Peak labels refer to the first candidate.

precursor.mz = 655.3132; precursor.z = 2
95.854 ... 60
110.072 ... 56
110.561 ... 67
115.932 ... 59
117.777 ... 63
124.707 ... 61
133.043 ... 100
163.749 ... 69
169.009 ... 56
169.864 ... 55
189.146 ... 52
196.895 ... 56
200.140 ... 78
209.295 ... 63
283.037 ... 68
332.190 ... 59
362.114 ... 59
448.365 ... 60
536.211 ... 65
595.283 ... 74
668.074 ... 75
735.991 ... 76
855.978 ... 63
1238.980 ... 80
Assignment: no peptide assigned
Observed mass: 1308.612 Da

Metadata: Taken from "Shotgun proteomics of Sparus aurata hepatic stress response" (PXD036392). Sample from Sparus aurata. Conditions of this sample: material: liver; trial: net handling; time: 45 days. enzyme=trypsin. Analysis was carried out on Q Exactive.